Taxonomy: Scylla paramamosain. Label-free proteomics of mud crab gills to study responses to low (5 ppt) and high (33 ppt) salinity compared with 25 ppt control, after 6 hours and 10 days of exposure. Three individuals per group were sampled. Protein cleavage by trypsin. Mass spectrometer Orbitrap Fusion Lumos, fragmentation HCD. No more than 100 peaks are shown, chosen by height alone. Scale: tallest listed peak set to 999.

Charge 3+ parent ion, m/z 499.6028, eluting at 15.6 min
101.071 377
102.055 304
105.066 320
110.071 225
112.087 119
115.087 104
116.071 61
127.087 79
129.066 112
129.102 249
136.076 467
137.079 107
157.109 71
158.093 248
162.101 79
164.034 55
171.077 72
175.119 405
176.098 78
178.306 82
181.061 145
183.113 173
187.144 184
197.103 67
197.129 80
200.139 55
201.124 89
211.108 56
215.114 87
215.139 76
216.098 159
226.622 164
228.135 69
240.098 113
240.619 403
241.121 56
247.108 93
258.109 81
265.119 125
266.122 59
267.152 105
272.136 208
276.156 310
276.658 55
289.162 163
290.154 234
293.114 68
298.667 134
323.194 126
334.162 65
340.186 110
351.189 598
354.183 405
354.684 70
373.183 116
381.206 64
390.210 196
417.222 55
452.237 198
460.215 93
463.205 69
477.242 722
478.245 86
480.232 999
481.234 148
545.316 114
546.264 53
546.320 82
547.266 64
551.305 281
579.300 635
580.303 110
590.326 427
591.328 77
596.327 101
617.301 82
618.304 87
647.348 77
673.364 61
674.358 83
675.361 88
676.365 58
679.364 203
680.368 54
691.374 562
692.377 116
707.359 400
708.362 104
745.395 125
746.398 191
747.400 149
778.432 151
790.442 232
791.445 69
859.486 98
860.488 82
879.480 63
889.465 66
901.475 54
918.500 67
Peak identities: 480.232 b4, 477.242 y5, 579.300 b5, 351.189 b3, 691.374 y7, 590.326 y6, 175.119 y1, 354.183 b6(2+), 240.619 b4(2+), 707.359 b6, 101.071 immonium Q, 102.055 immonium E, 551.305 a5, 158.093 y1-NH3, 290.154 b5(2+), 790.442 y8, 110.071 immonium H, 272.136 y3-NH3, 679.364 a6, 452.237 a4, 390.210 y4, 187.144 int(TL-CO), 183.113 int(VT-H2O), 289.162 y3, 216.098 int(TGG), 481.234 b4+i, 323.194 a3, 112.087 immonium R-NH3, 373.183 y4-NH3, 692.377 y7+i, 580.303 b5+i, 708.362 b6+i, 460.215 y5-NH3, 201.124 int(VT), 215.114 y2-NH3, 478.245 y5+i, 197.129 int(TL-H2O), 176.098 b3(2+), 591.328 y6+i, 215.139 int(TL), 157.109 y1-H2O, 354.684 b6(2+)+i, 463.205 b4-NH3, 228.135 int(VQ), 791.445 y8+i, 918.500 y9, 197.103 b2-NH3, 889.465 b8-H2O, 334.162 b3-NH3, 673.364 y7-H2O, 241.121 b4(2+)+i, 200.139 int(VQ-CO), 901.475 y9-NH3, 680.368 a6+i
Sequence: RGHEVQVTLSTGGR (99%)
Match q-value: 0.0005
From protein: Calponin-homology (CH) domain-containing protein (O3P69_019218, A0AAW0SWZ8)
Neutral mass: 1495.787 Da
Order taken from the database: R1-H3